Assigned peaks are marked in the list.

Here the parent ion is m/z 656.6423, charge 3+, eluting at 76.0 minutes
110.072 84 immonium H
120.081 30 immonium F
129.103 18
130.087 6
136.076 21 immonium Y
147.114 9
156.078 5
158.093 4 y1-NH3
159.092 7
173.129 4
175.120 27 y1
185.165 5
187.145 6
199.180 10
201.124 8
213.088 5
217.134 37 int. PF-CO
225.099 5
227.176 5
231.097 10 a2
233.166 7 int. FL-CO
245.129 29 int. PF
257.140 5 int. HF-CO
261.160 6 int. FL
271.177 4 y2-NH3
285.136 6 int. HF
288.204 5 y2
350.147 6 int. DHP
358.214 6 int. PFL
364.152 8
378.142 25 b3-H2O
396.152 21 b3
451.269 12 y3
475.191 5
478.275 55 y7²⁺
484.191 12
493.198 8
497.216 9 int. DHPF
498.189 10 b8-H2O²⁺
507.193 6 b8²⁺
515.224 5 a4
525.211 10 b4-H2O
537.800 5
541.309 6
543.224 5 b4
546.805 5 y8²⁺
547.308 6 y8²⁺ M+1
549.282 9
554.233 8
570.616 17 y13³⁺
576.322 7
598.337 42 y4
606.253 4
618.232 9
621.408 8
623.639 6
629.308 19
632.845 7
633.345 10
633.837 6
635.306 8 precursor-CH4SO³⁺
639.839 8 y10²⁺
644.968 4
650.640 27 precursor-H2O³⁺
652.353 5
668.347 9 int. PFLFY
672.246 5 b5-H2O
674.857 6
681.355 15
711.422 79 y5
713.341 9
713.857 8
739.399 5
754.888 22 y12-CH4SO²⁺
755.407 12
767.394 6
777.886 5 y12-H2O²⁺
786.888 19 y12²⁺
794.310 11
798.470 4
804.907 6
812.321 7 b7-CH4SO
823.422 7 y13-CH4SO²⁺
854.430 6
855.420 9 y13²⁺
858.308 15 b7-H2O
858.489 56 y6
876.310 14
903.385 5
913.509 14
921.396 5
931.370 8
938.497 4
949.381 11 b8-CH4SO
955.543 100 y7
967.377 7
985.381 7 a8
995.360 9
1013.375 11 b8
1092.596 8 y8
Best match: EEHFM(+15.99)ADHPFLFYIR, 99%
Modifications: oxidation on M5
Error: +0.7 ppm
Share of listed intensity explained: 70%
Bond coverage: 12 of 14
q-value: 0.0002
From protein: Leukocyte elastase inhibitor isoform X1 (serpinb1, A0AC58I2K6)
Organism: Danio rerio
Measured neutral mass: 1966.905 Da
Stretches of unproven order: A6-D7

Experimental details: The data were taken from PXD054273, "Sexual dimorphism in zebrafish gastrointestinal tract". This one is from Danio rerio. Sample conditions: material: gastrointestinal tract. The enzyme used for digestion was trypsin. Data were collected with HCD fragmentation on Q Exactive HF.